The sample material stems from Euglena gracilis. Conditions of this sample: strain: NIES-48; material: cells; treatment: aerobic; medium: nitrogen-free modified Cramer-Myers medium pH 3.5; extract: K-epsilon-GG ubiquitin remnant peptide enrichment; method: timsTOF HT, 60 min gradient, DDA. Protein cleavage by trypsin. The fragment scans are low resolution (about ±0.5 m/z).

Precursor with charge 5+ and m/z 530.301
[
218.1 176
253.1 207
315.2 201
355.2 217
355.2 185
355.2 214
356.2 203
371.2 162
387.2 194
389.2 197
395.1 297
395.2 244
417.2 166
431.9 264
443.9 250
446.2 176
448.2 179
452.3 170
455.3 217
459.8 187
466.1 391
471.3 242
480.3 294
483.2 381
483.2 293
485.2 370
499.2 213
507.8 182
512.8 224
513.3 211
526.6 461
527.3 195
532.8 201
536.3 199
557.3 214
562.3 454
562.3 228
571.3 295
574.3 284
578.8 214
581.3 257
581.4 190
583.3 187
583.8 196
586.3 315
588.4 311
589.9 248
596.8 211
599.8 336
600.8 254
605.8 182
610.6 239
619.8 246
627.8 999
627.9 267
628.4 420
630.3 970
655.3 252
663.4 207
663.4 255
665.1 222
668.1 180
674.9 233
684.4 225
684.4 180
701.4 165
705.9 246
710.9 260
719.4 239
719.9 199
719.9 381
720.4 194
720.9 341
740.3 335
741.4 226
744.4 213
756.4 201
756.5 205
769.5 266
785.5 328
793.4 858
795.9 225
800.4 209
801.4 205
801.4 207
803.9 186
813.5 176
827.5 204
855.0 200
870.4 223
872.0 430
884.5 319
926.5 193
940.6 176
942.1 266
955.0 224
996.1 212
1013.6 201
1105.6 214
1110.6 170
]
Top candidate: LKELKNGRLAMIAVLGFYFQHAK
Match confidence: 99%
Next best: none in contention
Formula: C124H199N33O29S; Calculated monoisotopic mass: 2646.4832 Da; Explained intensity: 22%; Bond coverage: 12 of 22; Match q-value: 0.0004; Observed mass: 2646.469 Da; Residues the ladder does not order: L1-E3, L4-A10, L15-G16, A22-K23
Interpreted peaks: 218.1 y2 | 355.2 y3 | 371.2 b3 | 483.2 y4 | 562.3 b10(2+) | 627.8 b11(2+) | 630.3 y5 | 684.4 b12(2+) | 719.9 b13(2+) | 769.5 b14(2+) | 793.4 y6 | 855.0 y15(2+) or b16(2+) | 940.6 y7 | 1110.6 y9